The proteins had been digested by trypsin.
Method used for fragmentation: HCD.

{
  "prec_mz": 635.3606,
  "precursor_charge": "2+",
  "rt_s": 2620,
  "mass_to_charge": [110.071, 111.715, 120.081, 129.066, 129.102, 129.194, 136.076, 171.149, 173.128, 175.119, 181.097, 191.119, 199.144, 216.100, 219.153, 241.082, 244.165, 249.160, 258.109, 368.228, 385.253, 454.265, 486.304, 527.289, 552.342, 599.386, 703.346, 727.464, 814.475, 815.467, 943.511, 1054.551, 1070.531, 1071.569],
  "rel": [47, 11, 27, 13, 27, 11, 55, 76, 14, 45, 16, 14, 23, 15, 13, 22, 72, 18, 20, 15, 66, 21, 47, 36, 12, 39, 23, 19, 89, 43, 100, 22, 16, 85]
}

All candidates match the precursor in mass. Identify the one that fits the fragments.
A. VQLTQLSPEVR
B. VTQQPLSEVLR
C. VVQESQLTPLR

C (VVQESQLTPLR). The b and y ions that match come to 1 for A, 1 for B and 8 for C.

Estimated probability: 99%
Assignments:
- y1, 175.119
- y3, 385.253
- y4, 486.304
- y5, 599.386
- y7, 814.475
- y8, 943.511
- y9, 1071.569
- b2, 199.144
- y3-NH3, 368.228
- y9-NH3, 1054.551
- y9-H2O^2, 527.289
- a2, 171.149
- int. QE, 258.109